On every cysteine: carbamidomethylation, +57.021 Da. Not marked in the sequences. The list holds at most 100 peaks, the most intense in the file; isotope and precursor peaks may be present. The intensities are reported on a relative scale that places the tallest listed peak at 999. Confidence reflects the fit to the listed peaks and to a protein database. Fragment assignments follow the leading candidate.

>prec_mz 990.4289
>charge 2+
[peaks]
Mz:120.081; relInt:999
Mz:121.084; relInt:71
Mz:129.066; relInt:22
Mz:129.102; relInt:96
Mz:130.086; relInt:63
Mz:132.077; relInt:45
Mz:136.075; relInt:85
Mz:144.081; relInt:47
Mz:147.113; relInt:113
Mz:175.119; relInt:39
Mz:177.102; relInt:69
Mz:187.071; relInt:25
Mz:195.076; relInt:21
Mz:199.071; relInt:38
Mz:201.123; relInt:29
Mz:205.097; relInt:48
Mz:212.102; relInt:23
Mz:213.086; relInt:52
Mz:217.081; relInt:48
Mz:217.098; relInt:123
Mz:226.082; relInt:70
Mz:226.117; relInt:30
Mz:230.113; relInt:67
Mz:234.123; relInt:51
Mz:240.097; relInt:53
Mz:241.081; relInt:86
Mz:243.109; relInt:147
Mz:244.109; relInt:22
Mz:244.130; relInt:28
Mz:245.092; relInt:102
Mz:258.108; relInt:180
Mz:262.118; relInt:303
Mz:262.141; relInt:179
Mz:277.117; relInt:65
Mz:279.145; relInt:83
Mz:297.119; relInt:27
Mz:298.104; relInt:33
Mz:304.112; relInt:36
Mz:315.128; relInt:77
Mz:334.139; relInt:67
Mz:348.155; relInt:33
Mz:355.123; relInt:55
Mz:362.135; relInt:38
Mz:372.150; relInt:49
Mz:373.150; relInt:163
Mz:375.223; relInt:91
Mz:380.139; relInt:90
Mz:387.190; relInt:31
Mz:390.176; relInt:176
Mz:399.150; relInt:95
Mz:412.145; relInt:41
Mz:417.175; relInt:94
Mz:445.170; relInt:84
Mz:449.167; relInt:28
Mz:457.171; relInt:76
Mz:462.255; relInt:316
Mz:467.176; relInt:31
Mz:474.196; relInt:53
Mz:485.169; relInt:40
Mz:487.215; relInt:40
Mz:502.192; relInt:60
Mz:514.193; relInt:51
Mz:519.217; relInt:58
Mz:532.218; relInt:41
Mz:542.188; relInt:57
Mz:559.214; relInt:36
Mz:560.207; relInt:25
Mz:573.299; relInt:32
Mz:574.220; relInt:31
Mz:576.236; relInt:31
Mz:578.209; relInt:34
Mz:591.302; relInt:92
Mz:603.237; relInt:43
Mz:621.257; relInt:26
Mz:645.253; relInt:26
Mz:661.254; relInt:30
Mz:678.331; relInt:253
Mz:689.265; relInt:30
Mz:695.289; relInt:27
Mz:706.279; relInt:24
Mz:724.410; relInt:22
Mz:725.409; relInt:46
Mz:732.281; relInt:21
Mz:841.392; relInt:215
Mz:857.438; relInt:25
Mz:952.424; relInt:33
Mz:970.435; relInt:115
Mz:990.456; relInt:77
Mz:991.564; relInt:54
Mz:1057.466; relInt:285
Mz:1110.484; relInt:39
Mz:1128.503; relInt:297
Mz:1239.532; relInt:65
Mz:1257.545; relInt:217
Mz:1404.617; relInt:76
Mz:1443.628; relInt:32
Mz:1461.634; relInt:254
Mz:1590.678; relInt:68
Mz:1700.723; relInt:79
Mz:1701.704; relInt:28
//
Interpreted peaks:
ion	m/z
y1	147.113
y2	262.141
y3	375.223
y4	462.255
y5	591.302
y6	678.331
y7	841.392
y8	970.435
y9	1057.466
y10	1128.503
y11	1257.545
y12	1404.617
y13	1461.634
y14	1590.678
b2	262.118
b3	390.176
b4	519.217
b5	576.236
y1-H2O	129.102
y1-NH3	130.086
y2-H2O	244.130
y8-H2O	952.424
y10-H2O	1110.484
y11-H2O	1239.532
y13-H2O	1443.628
b2-NH3	245.092
b3-NH3	373.150
b4-NH3	502.192
b5-NH3	559.214
b6-NH3	706.279
a2	234.123
internal-GF-CO	177.102
internal-EG	187.071
internal-SE-H2O	199.071
internal-SL	201.123
internal-GF	205.097
internal-SE	217.081
internal-QE-CO	230.113
internal-QE-H2O	240.097
internal-NQ	243.109
internal-QE	258.108
internal-FE	277.117
internal-QEG-H2O	297.119
internal-SES	304.112
internal-QEG	315.128
internal-EGF	334.139
internal-FEA	348.155
internal-NQE	372.150
internal-SEYS	467.176
immonium F	120.081
immonium Y	136.075
immonium F M+1	121.084
internal-NQ M+1	244.109
Plausible peptides:
* FNQEGFEASEYSESLDK | 99%
Modified residues: none | Chemical formula: C86H122N20O34 | Monoisotopic mass: 1978.8432 Da | Precursor mass error: +0.0 ppm | Cleavages seen: 15 of 16 | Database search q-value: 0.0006 | Order not fixed by the main ion series: F1-N2

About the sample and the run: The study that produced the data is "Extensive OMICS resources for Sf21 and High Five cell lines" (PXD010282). Species listed for the study: Spodoptera frugiperda and Trichoplusia ni. Experimental condition: strain: Sf21; material: cells; extract: tryptic peptides, high pH reversed-phase prefractionated; method: MaxQuant Andromeda peak list, HCD FTMS. Peptides were produced with trypsin as the protease. Charge deconvolution was applied to those fragments whose charge was readable.